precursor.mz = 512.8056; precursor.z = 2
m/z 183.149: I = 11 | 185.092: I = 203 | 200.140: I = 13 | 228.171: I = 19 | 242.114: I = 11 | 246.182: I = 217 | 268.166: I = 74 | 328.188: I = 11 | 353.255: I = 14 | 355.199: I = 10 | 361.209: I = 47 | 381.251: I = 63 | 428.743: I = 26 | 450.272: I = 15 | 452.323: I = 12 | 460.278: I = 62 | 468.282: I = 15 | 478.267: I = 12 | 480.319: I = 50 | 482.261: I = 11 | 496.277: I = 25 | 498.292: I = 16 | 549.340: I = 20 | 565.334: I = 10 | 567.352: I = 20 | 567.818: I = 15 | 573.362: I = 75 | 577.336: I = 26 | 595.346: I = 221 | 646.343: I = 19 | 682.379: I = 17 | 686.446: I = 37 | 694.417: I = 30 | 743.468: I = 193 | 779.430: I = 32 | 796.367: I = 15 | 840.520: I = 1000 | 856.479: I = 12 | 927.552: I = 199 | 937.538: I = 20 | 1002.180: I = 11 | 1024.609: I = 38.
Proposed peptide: PSPGLLVDVK - 99%
PTMs: none; Chemical formula: C47H81N11O14; Precursor mass error: +0.2 ppm; Backbone bonds with an ion: 8 of 9
Identified fragments: [(185.092, "b2"), (228.171, "y2-18"), (242.114, "int SPG"), (246.182, "y2"), (268.166, "int PGL"), (328.188, "int LVD"), (355.199, "int SPGL"), (361.209, "y3"), (381.251, "int PGLL"), (460.278, "y4"), (480.319, "int PGLLV"), (565.334, "b6"), (573.362, "y5"), (595.346, "int PGLLVD"), (686.446, "y6"), (743.468, "y7"), (779.430, "b8"), (840.520, "y8"), (927.552, "y9"), (1024.609, "p")]

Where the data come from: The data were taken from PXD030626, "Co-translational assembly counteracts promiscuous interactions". Origin (species): Saccharomyces cerevisiae. The study asks whether structural motifs in yeast nucleoporins drive co-translational assembly of nuclear pore subcomplexes. Quantitative mass spectrometry of StrepII-tagged Nsp1 pull-downs compared complex composition between Nup57 wild-type and Nup57 mutant strains (alpha-beta domain deletion and CCS1 chimeras with Nup82). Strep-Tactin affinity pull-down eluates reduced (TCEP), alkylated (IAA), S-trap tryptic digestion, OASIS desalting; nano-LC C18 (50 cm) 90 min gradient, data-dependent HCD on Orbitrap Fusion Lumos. The sample: material: affinity pull-down eluate. Proteolytic enzyme: trypsin. Spectra from Orbitrap Fusion Lumos. The peak lists were processed by MaxQuant, which moves fragments of known charge to their 1+ m/z.